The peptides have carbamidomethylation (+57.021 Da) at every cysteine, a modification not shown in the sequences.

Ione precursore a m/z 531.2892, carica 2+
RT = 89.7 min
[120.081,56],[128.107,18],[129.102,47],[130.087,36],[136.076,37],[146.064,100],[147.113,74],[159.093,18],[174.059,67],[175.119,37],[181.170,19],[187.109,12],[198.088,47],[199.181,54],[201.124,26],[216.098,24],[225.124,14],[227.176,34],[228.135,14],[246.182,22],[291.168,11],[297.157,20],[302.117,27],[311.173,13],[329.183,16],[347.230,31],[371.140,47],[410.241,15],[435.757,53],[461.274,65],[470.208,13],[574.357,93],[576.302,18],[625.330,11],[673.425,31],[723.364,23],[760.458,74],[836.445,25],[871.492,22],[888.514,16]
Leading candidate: (ac)-MQSVINTVK
Match confidence: 99%
Mods: acetylation on the N-terminus; Theoretical neutral mass: 1060.5587 Da; Precursor error: +4.9 ppm; Explained intensity: 70%; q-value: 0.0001; Protein: Ubiquitin-like-conjugating enzyme ATG3 (100216351, B7TYK4); Organism: Bombyx mori; Neutral mass: 1060.564 Da; Order not fixed by the main ion series: none
Peak identities:
147.113,y(1) +K
246.182,y(2) +V
347.230,y(3) +T
461.274,y(4) +N
574.357,y(5) +I
673.425,y(6) +V
760.458,y(7) +S
888.514,y(8) +Q
174.059,b(1) +(ac)-M
302.117,b(2) +Q
129.102,y(1)-H2O
130.087,y(1)-NH3
871.492,y(8)-NH3
435.757,y(8)-H2O²⁺
371.140,b(3)-H2O
470.208,b(4)-H2O
146.064,a(1)
187.109,int SV
198.088,int QS-H2O
201.124,int TV
216.098,int QS
228.135,int IN
311.173,int INT-H2O
329.183,int INT

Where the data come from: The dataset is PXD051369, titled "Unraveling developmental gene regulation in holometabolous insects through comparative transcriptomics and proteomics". organism=Bombyx mori. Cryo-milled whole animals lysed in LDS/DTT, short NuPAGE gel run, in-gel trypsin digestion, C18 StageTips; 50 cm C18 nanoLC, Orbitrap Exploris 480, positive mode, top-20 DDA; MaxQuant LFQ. Experimental condition: material: whole animal; time: pupa, day 3 post-pupation; stage: pupa. Cleaved with trypsin. How were the spectra acquired? On Orbitrap Exploris 480, using HCD.